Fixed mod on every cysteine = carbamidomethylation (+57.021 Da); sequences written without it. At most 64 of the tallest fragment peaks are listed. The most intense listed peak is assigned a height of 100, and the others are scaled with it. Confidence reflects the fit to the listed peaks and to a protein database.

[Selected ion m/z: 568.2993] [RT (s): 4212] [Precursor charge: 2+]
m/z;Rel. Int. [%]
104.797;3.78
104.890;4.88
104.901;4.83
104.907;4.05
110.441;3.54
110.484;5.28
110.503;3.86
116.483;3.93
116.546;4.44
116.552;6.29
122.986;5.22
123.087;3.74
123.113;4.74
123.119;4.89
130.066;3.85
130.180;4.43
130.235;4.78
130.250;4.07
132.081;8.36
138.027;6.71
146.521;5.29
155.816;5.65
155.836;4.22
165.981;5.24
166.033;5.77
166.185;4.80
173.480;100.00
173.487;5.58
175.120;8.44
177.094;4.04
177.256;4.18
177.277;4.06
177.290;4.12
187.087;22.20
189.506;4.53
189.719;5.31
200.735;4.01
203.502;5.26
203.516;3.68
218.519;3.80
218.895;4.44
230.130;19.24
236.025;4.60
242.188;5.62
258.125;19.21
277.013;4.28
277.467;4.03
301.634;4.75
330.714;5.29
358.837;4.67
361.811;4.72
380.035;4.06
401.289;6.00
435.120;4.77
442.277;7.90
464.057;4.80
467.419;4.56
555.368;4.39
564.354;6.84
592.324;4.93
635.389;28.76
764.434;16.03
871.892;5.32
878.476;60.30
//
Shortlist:
- AWNEAYLLR, probability 99%
Calculated monoisotopic mass: 1134.5822 Da
Error: +1.6 ppm
Matched intensity: 30%
Bond coverage: 6 of 8
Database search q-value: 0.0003
Protein: Conserved domain protein (DVU_0021, Q72G40)
Residues: 293-301
Measured neutral mass: 1134.584 Da
Ion assignments:
y7	878.476
y5	635.389
a2	230.130
b2	258.125
y6	764.434
y1	175.120
y4	564.354
y3	401.289

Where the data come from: Organism: Nitratidesulfovibrio vulgaris str. Hildenborough. Experimental condition: strain: Hildenborough DSM 644; material: whole cell pellet; treatment: no sulfamethoxazole; dose: 0 µM; medium: hydrogen, acetate, sulfate; time: day 31, late stationary phase; extract: tryptic digest of crude extract. Proteins were subjected to digestion with trypsin. Peptides were fragmented with HCD and the spectra were recorded on Orbitrap Fusion.